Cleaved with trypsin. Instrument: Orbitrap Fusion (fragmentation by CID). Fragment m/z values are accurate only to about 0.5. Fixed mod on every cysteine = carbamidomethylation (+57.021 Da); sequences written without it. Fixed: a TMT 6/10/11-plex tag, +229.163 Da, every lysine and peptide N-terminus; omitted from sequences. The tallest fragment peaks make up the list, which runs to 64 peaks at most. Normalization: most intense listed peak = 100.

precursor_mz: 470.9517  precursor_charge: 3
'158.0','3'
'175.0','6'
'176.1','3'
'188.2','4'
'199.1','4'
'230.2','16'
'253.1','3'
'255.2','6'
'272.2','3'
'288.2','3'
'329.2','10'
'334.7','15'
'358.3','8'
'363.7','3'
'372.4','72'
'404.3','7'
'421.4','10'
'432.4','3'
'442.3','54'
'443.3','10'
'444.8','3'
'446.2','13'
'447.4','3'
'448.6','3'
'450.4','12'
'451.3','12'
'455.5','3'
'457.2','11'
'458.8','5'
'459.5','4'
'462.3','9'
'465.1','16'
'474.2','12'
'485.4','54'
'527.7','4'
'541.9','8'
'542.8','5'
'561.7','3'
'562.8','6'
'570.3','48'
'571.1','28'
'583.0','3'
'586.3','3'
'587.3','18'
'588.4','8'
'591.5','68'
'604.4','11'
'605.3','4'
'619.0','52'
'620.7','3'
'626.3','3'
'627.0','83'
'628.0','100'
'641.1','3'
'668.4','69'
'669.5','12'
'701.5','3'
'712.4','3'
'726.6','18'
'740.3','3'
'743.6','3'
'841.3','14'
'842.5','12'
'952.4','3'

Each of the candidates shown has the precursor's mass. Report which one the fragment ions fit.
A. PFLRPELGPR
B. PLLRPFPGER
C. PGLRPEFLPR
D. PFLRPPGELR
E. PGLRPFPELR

PFLRPELGPR, listed as A.

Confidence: 99%
What each peak is: y1 = 175.0; y2 = 272.2; y3 = 329.2; y4 = 442.3; y6 = 668.4; y6^2 = 334.7; b2 = 474.2; b3 = 587.3; b4 = 743.6; b4^2 = 372.4; b6^2 = 485.4; b7^2 = 541.9; b8^2 = 570.3; b9^2 = 619.0; y2-NH3 = 255.2; a2 = 446.2; precursor-H2O^3 = 465.1; y4 iso1 = 443.3; b3 iso1 = 588.4; y6 iso1 = 669.5